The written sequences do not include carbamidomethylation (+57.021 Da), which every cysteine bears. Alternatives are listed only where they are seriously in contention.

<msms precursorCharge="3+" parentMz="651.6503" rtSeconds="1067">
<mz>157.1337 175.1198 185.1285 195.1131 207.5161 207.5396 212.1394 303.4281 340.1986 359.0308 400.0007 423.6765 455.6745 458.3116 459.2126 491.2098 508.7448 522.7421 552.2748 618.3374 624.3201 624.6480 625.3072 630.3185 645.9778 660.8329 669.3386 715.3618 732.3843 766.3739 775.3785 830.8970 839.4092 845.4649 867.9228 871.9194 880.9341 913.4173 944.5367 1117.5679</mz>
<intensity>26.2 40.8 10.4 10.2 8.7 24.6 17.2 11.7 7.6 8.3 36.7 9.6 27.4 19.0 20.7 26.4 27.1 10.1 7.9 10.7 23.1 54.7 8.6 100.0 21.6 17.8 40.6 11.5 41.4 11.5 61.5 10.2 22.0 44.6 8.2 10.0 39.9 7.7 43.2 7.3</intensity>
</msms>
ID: KM(ox)QPDQQVVINCAIVR and a calcium ion in place of two protons (+37.947 Da), position not fixed by the fragments
Conf.: strong
From protein: Vasodilator-stimulated phosphoprotein (VASP, P50552)
Species: Homo sapiens
Interpreted peaks: 175.1198 = y1; 458.3116 = y4; 618.3374 = y5; 732.3843 = y6; 845.4649 = y7; 944.5367 = y8; 775.3785 = y13²⁺; 839.4092 = y14²⁺; 455.6745 = b7²⁺; 715.3618 = y6-NH3; 766.3739 = y13-H2O²⁺; 830.8970 = y14-NH3²⁺; 212.1394 = b2-CH4SO; 340.1986 = b3-CH4SO; 630.3185 = p-CH4SO³⁺; 645.9778 = p-NH3³⁺

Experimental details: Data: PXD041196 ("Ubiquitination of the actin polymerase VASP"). The sample material stems from Homo sapiens. Sample conditions: strain: HEK293; material: immunoprecipitated Myc-VASP gel band; genotype: overexpression of Myc-tagged human VASP; treatment: MG-132; dose: 10 µM; time: 1 h; extract: Myc immunoprecipitation. Enzyme: trypsin. Spectra were recorded on Q Exactive HF using HCD fragmentation.